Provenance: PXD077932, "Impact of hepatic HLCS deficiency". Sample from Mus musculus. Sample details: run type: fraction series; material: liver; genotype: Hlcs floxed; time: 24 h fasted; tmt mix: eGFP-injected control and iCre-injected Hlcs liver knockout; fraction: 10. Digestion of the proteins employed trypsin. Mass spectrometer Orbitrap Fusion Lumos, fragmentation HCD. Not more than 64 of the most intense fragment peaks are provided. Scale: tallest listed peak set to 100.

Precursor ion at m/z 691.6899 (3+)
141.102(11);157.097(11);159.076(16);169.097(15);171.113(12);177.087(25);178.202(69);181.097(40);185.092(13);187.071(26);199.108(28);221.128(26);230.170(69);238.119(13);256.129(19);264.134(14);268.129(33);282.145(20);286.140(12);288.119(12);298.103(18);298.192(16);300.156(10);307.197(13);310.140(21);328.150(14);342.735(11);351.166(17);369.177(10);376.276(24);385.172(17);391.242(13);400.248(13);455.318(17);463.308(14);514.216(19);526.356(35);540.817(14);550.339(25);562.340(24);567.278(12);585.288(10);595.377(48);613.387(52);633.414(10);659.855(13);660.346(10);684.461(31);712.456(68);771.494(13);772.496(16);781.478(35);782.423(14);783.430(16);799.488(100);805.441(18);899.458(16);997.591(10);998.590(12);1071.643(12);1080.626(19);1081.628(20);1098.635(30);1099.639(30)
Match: K(+229.16)PASVSPTTPTSPTEGEAS (confidence 90%)
Theoretical neutral mass: 2072.0476 Da; Cleavages seen: 8 of 18; Species: Mus musculus; Residues whose order the peaks leave open: K1-P2, P7-T8, P10-E17, A18-S19
Explained peaks:
- y2-H2O, 159.08
- y2, 177.09
- whole tag, 230.17
- int. PAS-H2O, 238.12
- int. PAS, 256.13
- int. SPT-H2O, 268.13
- int. PTT-H2O, 282.15
- int. SPT, 286.14
- y3-H2O, 288.12
- b4-H2O++, 298.19
- int. PTT, 300.16
- b4++, 307.20
- int. PTE-H2O, 310.14
- int. PTE, 328.15
- int. PTEG, 385.17
- b6-H2O++, 391.24
- b6++, 400.25
- b2, 455.32
- int. PTEGE, 514.22
- b3, 526.36
- b9-H2O++, 540.82
- int. PTTPTS, 585.29
- b4-H2O, 595.38
- b4, 613.39
- a5, 684.46
- b5, 712.46
- a6, 771.49
- b6-H2O, 781.48
- b6, 799.49
- b8, 997.59
- b8 M+1, 998.59
- b9-H2O, 1080.63
- b9-H2O M+1, 1081.63
- b9, 1098.64
- b9 M+1, 1099.64